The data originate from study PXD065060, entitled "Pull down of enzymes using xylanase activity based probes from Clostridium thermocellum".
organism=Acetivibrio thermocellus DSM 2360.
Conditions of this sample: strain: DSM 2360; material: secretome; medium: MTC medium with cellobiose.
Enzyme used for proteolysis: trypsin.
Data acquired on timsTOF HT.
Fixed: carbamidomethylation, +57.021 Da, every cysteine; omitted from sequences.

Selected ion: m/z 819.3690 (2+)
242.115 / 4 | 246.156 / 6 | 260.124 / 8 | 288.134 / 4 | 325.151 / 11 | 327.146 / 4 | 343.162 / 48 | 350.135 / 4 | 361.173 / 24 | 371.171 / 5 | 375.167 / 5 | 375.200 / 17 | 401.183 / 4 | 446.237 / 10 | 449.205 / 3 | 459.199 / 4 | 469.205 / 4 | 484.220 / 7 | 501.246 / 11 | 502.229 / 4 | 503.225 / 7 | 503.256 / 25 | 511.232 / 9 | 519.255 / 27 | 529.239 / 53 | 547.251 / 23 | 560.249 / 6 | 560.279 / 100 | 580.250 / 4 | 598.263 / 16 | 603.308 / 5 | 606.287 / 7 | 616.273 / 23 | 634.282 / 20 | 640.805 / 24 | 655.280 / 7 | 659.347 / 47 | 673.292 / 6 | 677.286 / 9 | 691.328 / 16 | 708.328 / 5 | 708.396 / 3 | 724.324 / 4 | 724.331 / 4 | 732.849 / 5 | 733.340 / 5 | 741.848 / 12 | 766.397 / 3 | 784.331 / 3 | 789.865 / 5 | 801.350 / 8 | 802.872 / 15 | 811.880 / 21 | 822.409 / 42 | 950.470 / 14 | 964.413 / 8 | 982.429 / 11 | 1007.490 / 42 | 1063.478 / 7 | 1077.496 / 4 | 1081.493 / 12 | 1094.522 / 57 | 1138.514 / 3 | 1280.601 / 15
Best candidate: AYDVVNEAVSDDANR (doubtful)
Neutral mass: 1636.723 Da
Marked peaks:
350.135  b3
449.205  b4
677.286  y6